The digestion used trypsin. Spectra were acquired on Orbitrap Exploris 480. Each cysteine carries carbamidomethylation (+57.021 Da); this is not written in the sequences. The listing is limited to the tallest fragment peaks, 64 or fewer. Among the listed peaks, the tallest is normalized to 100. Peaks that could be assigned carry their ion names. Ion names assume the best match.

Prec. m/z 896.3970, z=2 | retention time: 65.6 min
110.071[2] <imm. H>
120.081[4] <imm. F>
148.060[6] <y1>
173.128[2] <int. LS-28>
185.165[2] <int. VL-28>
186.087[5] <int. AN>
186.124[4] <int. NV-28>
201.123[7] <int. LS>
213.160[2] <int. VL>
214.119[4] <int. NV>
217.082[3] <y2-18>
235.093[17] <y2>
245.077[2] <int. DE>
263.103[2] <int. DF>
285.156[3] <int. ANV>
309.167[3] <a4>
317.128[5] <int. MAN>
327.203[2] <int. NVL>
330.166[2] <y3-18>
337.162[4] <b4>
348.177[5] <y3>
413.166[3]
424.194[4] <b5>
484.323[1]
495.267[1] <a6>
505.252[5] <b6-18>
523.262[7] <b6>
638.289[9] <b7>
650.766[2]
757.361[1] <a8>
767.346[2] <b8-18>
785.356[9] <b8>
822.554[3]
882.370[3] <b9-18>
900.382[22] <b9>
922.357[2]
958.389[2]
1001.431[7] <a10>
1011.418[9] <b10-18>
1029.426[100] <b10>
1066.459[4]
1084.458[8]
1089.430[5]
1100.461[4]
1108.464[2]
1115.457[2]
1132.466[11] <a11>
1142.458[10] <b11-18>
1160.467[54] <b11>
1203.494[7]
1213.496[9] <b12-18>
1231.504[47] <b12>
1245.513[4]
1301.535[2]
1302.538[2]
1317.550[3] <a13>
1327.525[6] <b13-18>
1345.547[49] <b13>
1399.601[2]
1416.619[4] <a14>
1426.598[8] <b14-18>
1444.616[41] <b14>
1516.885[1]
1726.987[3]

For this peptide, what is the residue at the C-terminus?
Glutamate, i.e. E.

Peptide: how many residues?
Peptide length = 17 residues.

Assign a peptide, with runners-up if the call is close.
AAGHSVDFDEMANVLSE 0.99